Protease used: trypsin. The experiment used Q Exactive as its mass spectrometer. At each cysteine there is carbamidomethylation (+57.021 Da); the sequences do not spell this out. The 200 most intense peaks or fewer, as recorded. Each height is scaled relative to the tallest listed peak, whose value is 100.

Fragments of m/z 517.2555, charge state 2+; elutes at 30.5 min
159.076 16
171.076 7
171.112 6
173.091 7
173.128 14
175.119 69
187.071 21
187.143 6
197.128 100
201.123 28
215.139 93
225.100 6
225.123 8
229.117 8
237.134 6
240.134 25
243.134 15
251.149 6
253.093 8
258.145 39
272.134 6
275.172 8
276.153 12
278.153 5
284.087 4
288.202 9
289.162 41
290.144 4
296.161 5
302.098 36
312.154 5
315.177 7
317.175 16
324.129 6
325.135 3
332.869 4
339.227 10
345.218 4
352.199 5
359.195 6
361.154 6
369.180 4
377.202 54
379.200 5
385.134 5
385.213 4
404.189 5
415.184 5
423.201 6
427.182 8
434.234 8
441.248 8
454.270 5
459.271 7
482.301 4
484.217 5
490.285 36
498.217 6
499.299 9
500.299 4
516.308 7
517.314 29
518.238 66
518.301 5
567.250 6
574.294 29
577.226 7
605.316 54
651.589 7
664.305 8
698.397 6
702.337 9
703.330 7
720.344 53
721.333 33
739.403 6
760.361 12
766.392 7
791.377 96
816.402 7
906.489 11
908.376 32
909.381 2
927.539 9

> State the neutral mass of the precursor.
Mass (neutral) 1032.496 Da, computed as (m/z − 1.00728) × 2.

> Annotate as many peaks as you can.
276.15: y2 +EK; 377.20: y3 +T; 490.29: y4 +L; 605.32: y5 +D; 720.34: y6 +D; 791.38: y7 +A; 243.13: b2 +EI; 258.15: y2-H2O; 359.20: y3-H2O; 237.13: y4-NH3++; 702.34: y6-H2O; 225.12: b2-H2O; 296.16: b3-H2O; 215.14: a2; 302.10: int(ADD); 415.18: int(IADD)

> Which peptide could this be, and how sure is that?
EIADDLTEK [0.99]

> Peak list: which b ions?
b2.

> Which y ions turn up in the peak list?
y2, y3, y4, y5, y6 and y7.